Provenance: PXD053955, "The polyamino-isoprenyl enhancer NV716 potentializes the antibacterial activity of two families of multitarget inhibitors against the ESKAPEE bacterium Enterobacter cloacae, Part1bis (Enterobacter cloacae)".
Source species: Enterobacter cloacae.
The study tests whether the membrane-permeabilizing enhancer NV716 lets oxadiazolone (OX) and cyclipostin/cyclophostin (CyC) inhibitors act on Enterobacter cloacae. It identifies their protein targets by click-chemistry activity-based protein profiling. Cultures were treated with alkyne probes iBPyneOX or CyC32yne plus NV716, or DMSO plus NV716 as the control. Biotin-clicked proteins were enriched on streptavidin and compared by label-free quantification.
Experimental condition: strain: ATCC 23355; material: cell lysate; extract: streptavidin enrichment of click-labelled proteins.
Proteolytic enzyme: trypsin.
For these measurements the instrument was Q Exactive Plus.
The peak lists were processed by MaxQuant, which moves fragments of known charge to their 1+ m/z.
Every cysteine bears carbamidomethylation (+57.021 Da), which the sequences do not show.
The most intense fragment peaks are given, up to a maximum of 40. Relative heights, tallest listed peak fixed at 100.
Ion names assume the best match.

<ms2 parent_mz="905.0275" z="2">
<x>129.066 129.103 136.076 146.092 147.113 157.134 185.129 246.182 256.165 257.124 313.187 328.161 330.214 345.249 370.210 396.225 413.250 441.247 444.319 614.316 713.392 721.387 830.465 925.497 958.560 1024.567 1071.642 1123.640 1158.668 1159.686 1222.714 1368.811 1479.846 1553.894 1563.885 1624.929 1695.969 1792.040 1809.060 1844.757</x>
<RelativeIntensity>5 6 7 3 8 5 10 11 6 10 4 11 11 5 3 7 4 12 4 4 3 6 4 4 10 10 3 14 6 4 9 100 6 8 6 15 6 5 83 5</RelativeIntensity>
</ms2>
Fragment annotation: 129.066 (AG internal); 129.103 (y1-H2O); 147.113 (y1); 157.134 (a2); 185.129 (b2); 246.182 (y2); 256.165 (b3); 257.124 (AGQ internal); 313.187 (b4); 328.161 (AAGQ internal); 345.249 (y3); 396.225 (GQPL internal); 413.250 (a5); 441.247 (b5); 444.319 (y4); 721.387 (b8-NH3); 830.465 (y7); 958.560 (y8); 1071.642 (y9); 1158.668 (y10); 1159.686 (y10 isotope); 1368.811 (y12); 1479.846 (y13-NH3); 1553.894 (y14); 1563.885 (b15); 1624.929 (y15); 1695.969 (y16); 1809.060 (prec)
Potential peptides:
1. IAAGQPLSIKQEEVVVK (near certain)
Mods: none
Calculated monoisotopic mass: 1808.0407 Da
Precursor error: -0.2 ppm
Explained intensity: 82%
Backbone bonds with an ion: 13 of 16
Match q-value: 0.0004
Order not shown by the fragments: P6-L7, Q11-E13